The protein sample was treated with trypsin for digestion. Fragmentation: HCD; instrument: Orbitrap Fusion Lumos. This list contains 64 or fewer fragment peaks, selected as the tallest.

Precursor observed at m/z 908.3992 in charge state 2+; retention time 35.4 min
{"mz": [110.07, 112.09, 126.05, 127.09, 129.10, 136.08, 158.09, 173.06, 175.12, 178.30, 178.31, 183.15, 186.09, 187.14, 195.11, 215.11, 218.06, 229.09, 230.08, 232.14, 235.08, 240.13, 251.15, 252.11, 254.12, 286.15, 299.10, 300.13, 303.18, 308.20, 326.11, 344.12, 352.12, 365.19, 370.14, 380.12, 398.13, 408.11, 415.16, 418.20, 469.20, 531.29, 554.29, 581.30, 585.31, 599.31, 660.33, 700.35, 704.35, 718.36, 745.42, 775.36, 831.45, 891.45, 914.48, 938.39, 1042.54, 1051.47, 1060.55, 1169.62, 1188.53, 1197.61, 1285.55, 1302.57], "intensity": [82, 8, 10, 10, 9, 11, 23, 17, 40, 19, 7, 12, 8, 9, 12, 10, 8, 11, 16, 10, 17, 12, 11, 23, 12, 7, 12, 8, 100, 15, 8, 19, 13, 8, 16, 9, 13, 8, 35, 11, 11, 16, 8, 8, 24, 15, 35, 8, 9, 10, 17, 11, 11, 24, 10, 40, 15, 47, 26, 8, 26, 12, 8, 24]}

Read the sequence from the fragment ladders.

The precursor's neutral mass is 1814.784 Da, given m/z 908.3992 and charge 2+.

y ions: C-terminus first, starting mass water plus a proton (19.018):
y1 175.12: +156.10 = R
y2 232.14: +57.02 = G
y3 303.18: +71.04 = A
y4 418.20: +115.02 = D
y5 531.29: +113.09 = L/I
y6 660.33: +129.04 = E
y7 775.36: +115.03 = D
y8 938.39: +163.03 = M(+31.99)
y9 1051.47: +113.08 = L/I
y10 1188.53: +137.06 = H
y11 1302.57: +114.04 = N
Between the last y ion and the whole peptide (MH+): 513.22 = a stretch that the mass alone does not identify

b series (read from the N-terminus; start 1.007, a proton):
b2 173.06: +172.05 = a gap that fits D + G (order open)
b3 230.08: +57.02 = G
b4 344.12: +114.04 = N
b5 415.16: +71.04 = A

Across the two ladders, b 415.16 to the complement of y 1302.57: 99.07 = V

Putting the steps together: <172.05>GNAVNHLM[Dioxidation]DELDAGR. This is not a full sequence. L is written for L/I.

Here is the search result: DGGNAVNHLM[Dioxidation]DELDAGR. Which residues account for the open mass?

172.05: DG, 172.048 by calculation
The peptide's calculated mass is 1814.785 Da.

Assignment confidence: 90%
Marked peaks: y1 (175.12) | y2 (232.14) | y3 (303.18) | y4 (418.20) | y5 (531.29) | y6 (660.33) | y7 (775.36) | y8 (938.39) | y9 (1051.47) | y10 (1188.53) | y11 (1302.57) | b2 (173.06) | b3 (230.08) | b4 (344.12) | b5 (415.16) | y1-NH3 (158.09) | y2-NH3 (215.11) | y3-NH3 (286.15) | y11-NH3 (1285.55) | b4-H2O (326.11) | b5-NH3 (398.13) | internal-NA (186.09) | internal-GGN (229.09) | internal-HL (251.15) | internal-NH (252.11) | internal-GGNA (300.13) | internal-NHL (365.19) | internal-M[Dioxidation]DE (408.11) | immonium H (110.07) | immonium R-NH3 (112.09)